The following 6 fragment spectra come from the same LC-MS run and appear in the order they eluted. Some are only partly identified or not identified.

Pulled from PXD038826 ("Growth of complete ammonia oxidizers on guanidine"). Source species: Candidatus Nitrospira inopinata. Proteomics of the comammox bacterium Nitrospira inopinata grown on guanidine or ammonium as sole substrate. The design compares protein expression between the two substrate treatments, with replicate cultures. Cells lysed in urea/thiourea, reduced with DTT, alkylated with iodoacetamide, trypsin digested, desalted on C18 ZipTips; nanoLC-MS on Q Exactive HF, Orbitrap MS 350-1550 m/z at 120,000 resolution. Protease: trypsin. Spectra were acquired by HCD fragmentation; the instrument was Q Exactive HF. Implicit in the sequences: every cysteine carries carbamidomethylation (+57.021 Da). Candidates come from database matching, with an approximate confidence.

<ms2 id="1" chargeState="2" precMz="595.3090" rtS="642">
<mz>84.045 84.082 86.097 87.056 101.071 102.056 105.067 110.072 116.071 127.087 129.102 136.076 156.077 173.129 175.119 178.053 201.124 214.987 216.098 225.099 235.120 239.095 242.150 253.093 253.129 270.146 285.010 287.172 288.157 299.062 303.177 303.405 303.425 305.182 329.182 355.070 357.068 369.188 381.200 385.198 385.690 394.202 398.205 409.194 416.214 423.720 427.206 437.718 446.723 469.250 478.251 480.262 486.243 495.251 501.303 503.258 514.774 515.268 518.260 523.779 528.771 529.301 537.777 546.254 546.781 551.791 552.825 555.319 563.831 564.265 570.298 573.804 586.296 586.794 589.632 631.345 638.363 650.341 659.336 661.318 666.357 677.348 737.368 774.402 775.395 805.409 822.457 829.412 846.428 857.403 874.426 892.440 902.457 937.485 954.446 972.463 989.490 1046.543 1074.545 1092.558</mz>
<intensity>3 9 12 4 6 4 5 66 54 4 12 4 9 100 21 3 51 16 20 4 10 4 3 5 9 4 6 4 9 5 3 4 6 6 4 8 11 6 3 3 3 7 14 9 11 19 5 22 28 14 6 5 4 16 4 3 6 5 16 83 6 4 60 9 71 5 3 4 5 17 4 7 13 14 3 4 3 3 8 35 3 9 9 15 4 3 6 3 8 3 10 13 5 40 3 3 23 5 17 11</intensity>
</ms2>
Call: SLSQIHRDHP
Estimated confidence: 0.99
Modifications: none
Cleavages seen: 9 of 9
Observed mass: 1188.603 Da
Peak identities:
imm(Q-NH3) 84.05
imm(L/I) 86.10
imm(Q) 101.07
imm(H) 110.07
y1 116.07
a2 173.13
b2 201.12
int(SQ) 216.10
int(DH-CO) 225.10
y2-H2O 235.12
int(QI) 242.15
int(DH) 253.09
y2 253.13
b3-H2O 270.15
b3 288.16
int(LSQ) 329.18
b4-H2O 398.21
int(HRD) 409.19
b4 416.21
b8 2+ 469.25
y8-H2O 2+ 486.24
y8 2+ 495.25
a5 501.30
b9-H2O 2+ 528.77
b5 529.30
b9 2+ 537.78
int(HRDH) 546.25
y9 2+ 551.79
precursor-H2O 2+ 586.30
precursor-NH3 2+ 586.79
a6 638.36
y5 661.32
b6 666.36
y6 774.40
b7 822.46
y7 902.46
b8 937.49
y8-NH3 972.46
y8 989.49
a9 1046.54
b9 1074.55

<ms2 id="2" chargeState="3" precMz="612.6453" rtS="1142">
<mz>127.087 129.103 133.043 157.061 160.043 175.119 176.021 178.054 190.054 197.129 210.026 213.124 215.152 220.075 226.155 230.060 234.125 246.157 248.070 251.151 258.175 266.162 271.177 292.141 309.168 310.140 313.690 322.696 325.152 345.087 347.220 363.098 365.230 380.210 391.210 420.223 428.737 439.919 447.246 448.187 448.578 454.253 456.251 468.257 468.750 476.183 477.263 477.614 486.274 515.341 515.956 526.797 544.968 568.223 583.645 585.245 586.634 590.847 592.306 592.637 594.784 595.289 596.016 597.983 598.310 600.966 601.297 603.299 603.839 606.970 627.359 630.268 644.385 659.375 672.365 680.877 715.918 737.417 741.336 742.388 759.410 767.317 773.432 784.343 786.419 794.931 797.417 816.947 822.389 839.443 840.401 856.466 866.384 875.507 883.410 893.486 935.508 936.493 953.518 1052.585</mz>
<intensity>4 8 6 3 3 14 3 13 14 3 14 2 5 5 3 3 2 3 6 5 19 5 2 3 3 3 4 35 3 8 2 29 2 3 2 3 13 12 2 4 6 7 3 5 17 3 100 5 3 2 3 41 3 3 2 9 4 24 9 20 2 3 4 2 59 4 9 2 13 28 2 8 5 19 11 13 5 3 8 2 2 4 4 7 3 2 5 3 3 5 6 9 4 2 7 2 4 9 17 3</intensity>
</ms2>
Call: CSDLHK(+43.01)VPPDELRAR
Estimated confidence: 0.70
Observed mass: 1834.914 Da
Peak identities:
a1 133.04
y1 175.12
int(VP) 197.13
a2 220.08
b2-H2O 230.06
y2 246.16
b2 248.07
int(LH) 251.15
y4 2+ 258.18
int(K(+43.01)V) 271.18
int(HK(+43.01)) 309.17
int(PPD) 310.14
y5-H2O 2+ 313.69
y5 2+ 322.70
b3-H2O 345.09
b3 363.10
y6 2+ 380.21
y7-NH3 2+ 420.22
y7 2+ 428.74
a4 448.19
y8-H2O 2+ 468.26
y8-NH3 2+ 468.75
b4 476.18
y8 2+ 477.26
y4 515.34
y9 2+ 526.80
y10-NH3 2+ 603.84
precursor-NH3 3+ 606.97
y5-NH3 627.36
y5 644.39
y11-NH3 2+ 672.37
y11 2+ 680.88
y12 2+ 737.42
y6-NH3 742.39
y6 759.41
b6-NH3 767.32
b6 784.34
y13-NH3 2+ 786.42
y13 2+ 794.93
y7-NH3 839.44
y7 856.47
b7-NH3 866.38
b7 883.41
y8-H2O 935.51
y8-NH3 936.49
y8 953.52
y9 1052.59

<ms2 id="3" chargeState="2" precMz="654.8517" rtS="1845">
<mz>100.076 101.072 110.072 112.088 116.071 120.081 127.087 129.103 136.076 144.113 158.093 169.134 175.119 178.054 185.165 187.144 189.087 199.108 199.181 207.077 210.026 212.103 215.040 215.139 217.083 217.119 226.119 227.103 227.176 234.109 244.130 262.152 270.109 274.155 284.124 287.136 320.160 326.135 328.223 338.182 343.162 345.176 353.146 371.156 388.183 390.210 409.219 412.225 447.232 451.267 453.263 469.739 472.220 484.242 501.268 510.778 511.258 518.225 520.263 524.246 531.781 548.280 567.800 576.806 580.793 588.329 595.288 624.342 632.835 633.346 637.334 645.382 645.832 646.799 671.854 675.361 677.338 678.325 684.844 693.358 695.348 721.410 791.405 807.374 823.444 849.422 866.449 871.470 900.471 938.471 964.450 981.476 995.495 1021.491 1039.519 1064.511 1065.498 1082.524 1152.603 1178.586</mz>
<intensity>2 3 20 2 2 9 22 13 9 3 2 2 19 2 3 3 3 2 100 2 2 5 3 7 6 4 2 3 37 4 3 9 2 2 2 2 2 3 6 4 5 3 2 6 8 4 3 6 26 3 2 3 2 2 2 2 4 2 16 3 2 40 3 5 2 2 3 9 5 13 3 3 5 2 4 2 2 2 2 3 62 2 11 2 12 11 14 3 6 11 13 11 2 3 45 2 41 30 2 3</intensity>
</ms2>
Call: not identified
Observed mass: 1307.689 Da

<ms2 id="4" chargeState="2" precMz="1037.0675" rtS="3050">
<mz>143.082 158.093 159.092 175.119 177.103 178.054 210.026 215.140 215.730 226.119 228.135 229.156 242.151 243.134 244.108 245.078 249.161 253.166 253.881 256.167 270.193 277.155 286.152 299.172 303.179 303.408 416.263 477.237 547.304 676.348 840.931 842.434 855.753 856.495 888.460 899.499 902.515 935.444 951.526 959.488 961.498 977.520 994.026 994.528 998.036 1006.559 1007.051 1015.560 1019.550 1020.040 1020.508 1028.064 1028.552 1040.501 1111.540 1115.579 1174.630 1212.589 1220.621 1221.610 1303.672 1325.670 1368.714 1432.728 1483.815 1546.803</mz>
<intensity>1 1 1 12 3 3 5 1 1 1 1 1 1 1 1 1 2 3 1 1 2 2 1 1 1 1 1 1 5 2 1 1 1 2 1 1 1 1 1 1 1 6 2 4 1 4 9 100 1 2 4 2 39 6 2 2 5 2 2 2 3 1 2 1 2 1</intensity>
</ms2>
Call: IRLSK(+43.01)EEGSQLIEMLQR
Estimated confidence: 0.85
Modifications: carbamylation on K5
Cleavages seen: 10 of 16
Observed mass: 2072.120 Da
Peak identities:
y1-NH3 158.09
y1 175.12
b2-NH3 253.17
b2 270.19
y2-NH3 286.15
y2 303.18
y3 416.26
y4 547.30
y5 676.35
b7 899.50
y7 902.52
precursor-H2O 2+ 1028.06
precursor-NH3 2+ 1028.55
y10 1174.63
y11 1303.67
y12 1432.73

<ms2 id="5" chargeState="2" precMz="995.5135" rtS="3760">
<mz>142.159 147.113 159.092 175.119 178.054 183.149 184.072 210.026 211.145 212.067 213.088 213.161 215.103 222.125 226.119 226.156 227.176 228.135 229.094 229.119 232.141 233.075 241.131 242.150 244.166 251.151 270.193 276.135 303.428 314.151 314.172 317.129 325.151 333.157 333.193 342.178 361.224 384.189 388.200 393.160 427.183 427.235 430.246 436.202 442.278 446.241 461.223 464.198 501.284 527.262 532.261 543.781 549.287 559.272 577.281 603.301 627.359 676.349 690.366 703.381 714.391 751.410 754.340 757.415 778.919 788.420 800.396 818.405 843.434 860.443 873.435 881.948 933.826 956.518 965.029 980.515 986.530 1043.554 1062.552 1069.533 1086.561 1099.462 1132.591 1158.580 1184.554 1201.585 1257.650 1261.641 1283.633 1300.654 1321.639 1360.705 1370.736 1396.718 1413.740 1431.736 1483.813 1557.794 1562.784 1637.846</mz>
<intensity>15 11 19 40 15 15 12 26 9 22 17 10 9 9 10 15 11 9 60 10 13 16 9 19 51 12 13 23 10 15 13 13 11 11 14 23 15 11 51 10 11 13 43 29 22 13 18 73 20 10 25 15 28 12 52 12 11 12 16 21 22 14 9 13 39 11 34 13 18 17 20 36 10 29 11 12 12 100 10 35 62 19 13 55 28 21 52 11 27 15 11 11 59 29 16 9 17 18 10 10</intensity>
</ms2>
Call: GMFGAIIVDPK(+43.01)DSSVWPK
Estimated confidence: 0.90
Modifications: carbamylation on K11
Cleavages seen: 11 of 17
Observed mass: 1989.012 Da
Peak identities:
y1 147.11
imm(W) 159.09
y2-H2O 226.16
int(GAI) 242.15
y2 244.17
int(FGA) 276.14
int(DPK(+43.01)) 384.19
b4 393.16
y3 430.25
a5 436.20
b5 464.20
y9 2+ 543.78
a6 549.29
b6-H2O 559.27
b6 577.28
b7 690.37
y6 703.38
y7-H2O 800.40
y7 818.41
y9-NH3 1069.53
y9 1086.56
y10-NH3 1184.55
y10 1201.59
y11-NH3 1283.63
y11 1300.65
y12-NH3 1396.72
y12 1413.74
y15-NH3 1637.85

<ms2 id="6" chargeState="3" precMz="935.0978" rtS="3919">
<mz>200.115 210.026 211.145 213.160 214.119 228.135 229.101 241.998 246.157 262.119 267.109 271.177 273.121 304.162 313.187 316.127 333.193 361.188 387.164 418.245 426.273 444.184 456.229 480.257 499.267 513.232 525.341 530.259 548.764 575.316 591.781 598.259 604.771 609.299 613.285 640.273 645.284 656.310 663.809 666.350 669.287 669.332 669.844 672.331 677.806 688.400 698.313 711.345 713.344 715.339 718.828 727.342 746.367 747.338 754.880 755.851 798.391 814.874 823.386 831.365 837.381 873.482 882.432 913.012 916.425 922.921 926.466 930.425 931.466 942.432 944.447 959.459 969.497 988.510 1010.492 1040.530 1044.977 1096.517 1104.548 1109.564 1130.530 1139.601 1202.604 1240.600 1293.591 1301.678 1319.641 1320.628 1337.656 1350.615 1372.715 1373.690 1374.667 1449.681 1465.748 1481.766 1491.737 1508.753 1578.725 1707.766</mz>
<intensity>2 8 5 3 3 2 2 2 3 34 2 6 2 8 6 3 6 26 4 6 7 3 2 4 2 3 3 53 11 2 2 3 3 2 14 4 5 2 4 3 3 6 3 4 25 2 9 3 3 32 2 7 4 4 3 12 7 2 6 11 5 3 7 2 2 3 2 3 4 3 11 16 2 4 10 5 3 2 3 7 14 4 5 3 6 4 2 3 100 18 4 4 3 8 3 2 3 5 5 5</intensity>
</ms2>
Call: (+43.01)-RIGETDPFHEEVGYWLWDPEER
Estimated confidence: 0.85
Modifications: carbamylation on the N-terminus
Cleavages seen: 15 of 21
Observed mass: 2802.272 Da
Peak identities:
b1 200.12
int(HE) 267.11
y2 304.16
b4 499.27
y4-NH3 513.23
y4 530.26
b9 2+ 548.76
b10-NH3 2+ 604.77
b10 2+ 613.29
int(PFHEE) 640.27
y5 645.28
b11-NH3 2+ 669.29
b11 2+ 677.81
b6-NH3 698.31
b6 715.34
b12-NH3 2+ 718.83
b12 2+ 727.34
b13-NH3 2+ 747.34
b13 2+ 755.85
y6 831.37
b14 2+ 837.38
y14 2+ 922.92
b15 2+ 930.43
a8 931.47
b8-NH3 942.43
y7 944.45
b8 959.46
y16 2+ 1044.98
b9 1096.52
y8 1130.53
y9 1293.59
y10 1350.62
y11 1449.68
y12 1578.73
y13 1707.77